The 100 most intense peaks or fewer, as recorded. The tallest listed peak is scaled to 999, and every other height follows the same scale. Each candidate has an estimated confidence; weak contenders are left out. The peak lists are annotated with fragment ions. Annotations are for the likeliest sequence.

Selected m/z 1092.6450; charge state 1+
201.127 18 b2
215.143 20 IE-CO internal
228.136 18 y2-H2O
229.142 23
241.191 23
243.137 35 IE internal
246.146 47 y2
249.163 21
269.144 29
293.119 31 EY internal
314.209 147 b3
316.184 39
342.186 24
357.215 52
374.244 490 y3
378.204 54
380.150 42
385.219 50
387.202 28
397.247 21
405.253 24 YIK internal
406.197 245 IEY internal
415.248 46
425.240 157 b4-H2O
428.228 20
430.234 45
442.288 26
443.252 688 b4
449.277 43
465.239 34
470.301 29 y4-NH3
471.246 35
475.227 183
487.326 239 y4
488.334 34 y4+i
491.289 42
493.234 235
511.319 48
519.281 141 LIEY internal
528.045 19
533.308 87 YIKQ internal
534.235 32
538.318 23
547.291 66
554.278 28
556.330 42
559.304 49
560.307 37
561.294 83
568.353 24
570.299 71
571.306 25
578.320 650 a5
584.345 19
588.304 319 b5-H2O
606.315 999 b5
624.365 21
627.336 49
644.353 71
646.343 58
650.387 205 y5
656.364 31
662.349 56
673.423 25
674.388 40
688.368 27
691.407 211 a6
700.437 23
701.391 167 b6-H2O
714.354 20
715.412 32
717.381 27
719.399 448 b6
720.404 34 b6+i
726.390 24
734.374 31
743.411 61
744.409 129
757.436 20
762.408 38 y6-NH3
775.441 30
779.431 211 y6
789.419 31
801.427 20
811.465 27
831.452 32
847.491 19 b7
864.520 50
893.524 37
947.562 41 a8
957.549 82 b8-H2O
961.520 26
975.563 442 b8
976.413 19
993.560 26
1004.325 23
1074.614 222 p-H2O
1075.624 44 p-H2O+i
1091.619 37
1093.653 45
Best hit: SLIEYIKQV
Posterior probability: 0.99
Modifications: none | Theoretical neutral mass: 1091.6227 Da | Intensity explained: 70% | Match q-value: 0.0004 | Species: Homo sapiens | Measured neutral mass: 1091.638 Da | Order taken from the database: S1-L2

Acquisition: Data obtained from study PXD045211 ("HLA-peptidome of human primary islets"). The sample under study is from Homo sapiens. Islets lysed by bead beating in IGEPAL buffer; HLA-I complexes immunoprecipitated with W6/32 beads, peptides acid-eluted, 5 kDa filtered, C18 cleaned; nanoElute Aurora C18 60 min gradient on timsTOF SCP, DDA-PASEF. Experimental condition: material: pancreatic islets; clinical group: non-diabetic donor; treatment: none (untreated); extract: HLA class I-bound peptides (W6/32 immunoprecipitation). These peptides were analyzed without prior protease digestion. Measurements were performed with timsTOF SCP as the instrument.